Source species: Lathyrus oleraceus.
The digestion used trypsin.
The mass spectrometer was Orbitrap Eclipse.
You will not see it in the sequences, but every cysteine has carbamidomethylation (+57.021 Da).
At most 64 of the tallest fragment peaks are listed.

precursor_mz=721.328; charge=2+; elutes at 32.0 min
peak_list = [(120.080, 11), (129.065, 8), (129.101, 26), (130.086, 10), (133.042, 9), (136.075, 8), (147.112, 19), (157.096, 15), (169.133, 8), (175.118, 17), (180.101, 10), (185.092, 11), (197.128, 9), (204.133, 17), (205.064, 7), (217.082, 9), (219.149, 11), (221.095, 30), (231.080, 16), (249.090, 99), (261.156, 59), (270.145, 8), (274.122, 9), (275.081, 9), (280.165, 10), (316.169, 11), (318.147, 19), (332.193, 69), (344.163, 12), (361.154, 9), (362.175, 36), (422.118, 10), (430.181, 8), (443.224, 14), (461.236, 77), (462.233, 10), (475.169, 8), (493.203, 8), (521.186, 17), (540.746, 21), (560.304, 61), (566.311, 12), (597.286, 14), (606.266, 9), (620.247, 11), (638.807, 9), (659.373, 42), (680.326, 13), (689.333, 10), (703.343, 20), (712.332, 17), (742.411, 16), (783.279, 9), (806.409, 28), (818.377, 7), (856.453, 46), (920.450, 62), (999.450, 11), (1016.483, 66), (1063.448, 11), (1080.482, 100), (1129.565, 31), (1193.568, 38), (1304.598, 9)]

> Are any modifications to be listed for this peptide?
Yes - oxidation on M1 and oxidation on M6.

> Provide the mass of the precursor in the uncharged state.
Neutral mass: 1440.641 Da; formula: (m/z − 1.00728) × 2.

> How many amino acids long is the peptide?
A total of 13 residues.

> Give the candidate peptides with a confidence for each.
1. M[Oxidation]TLCNM[Oxidation]VVEAGGK	99%

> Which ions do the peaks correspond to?
internal AG 129.065, y1-H2O 129.101, y1-NH3 130.086, C(cam) immonium 133.042, y1 147.112, b2-CH4SO 185.092, y2 204.133, a2 221.095, b2-H2O 231.080, b2 249.090, y3 261.156, internal LC 274.122, internal CN 275.081, y4 332.193, b3-H2O 344.163, internal NM[Oxidation]V 361.154, b3 362.175, internal CNM[Oxidation] 422.118, y5-H2O 443.224, y5 461.236, internal CNM[Oxidation]V 521.186, y10^2 540.746, y6 560.304, y11^2 597.286, y12-H2O^2 638.807, y7 659.373, p-CH4SO^2 689.333, y8-CH4SO 742.411, b6 783.279, y8 806.409, y9-CH4SO 856.453, y9 920.450, y10-CH4SO 1016.483, y10-NH3 1063.448, y10 1080.482, y11-CH4SO 1129.565, y11 1193.568

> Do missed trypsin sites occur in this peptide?
Count: 0.

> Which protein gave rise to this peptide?
3-isopropylmalate dehydratase large subunit (KIW84_063459, A0A9D4W7R0, Pisum sativum), residues 288 to 300.

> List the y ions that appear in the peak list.
y1, y2, y3, y4, y5, y6, y7, y8, y9, y10 and y11.